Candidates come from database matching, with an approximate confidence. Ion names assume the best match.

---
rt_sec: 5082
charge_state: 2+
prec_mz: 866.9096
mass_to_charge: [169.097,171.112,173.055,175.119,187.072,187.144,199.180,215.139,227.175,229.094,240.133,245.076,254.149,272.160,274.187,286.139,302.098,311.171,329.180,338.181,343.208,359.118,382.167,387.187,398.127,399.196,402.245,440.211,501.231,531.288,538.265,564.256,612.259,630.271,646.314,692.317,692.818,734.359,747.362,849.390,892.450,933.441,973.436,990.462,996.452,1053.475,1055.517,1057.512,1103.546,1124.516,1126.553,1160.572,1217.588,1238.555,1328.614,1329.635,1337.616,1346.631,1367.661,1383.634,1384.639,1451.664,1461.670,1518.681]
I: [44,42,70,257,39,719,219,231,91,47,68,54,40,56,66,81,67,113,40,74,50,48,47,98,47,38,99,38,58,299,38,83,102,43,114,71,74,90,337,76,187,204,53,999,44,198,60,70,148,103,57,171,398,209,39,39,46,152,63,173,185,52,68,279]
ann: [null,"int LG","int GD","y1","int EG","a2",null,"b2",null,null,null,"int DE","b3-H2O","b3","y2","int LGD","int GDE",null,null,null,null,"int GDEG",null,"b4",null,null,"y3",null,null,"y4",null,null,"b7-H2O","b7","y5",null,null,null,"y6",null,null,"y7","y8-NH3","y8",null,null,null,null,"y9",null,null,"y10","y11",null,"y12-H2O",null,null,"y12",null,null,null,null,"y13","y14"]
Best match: TLGDEGGIGWTDEQVR
Conf.: 0.99
Mods: none
Formula: C73H113N21O28
Theoretical neutral mass: 1731.8064 Da
Mass error: -1.0 ppm
Intensity explained: 65%
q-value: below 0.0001
Protein match: Cytochrome c1 (petC, Q5LX54)
Protein's organism: Ruegeria pomeroyi
Neutral mass: 1731.805 Da

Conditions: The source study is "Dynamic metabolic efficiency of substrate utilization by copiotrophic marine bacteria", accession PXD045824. The study's record names Alteromonas macleodii and Ruegeria pomeroyi DSS-3. Conditions of this sample: strain: DSS-3; material: cells; medium: glucose + acetate. Proteolysis was carried out with trypsin. The instrument used was Orbitrap Fusion.